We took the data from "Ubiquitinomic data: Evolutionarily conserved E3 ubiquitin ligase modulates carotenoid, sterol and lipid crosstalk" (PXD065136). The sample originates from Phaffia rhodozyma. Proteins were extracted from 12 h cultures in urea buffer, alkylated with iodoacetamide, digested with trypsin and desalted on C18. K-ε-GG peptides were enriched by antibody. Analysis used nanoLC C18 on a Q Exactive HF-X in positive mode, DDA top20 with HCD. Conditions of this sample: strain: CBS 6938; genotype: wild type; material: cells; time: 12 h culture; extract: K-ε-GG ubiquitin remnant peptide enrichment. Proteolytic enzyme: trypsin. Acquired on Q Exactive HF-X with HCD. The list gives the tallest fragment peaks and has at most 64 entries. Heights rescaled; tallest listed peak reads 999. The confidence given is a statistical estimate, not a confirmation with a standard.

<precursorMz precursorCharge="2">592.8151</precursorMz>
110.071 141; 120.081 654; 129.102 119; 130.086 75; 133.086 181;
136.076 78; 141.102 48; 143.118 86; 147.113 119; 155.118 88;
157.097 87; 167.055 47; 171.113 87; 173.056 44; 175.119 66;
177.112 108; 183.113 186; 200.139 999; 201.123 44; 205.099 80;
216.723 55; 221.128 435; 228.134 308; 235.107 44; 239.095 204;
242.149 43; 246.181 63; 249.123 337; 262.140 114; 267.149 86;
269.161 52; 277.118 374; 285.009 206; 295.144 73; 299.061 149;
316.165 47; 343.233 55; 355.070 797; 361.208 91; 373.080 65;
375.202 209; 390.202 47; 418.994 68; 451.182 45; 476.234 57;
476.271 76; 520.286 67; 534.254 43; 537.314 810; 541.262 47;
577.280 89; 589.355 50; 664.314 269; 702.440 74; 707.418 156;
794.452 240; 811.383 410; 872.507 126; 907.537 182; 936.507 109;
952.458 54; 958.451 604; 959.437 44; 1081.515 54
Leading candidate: TFSM[Oxidation]LITEVK
How sure: 0.99
Alternatives: none
Molecular formula: C53H89N11O17S | Monoisotopic mass: 1183.6159 Da | Error: -0.2 ppm | Explained intensity: 21% | Protein match: Puromycin-sensitive aminopeptidase and related aminopeptidases (A0A0F7SL58) | Location: 985-994 | Organism: Phaffia rhodozyma | Precursor neutral mass: 1183.616 Da | Residues whose order the peaks leave open: T1-F2, S3-M4, T7-E8
Matched peaks: y1 147.113, y2 246.181, y4 476.271, y5 589.355, y6 702.440, y8 936.507, b2 249.123, y1-H2O 129.102, y1-NH3 130.086, y8-CH4SO 872.507, a2 221.128, immonium F 120.081
Probable second peptide in the scan: NLFFSTDVDK (2+, m/z 593.29): b2 228.134, y2 262.140, y3 361.208, b3 375.202, y4 476.234, y5 577.280, y6 664.314, y7 811.383, y8 958.451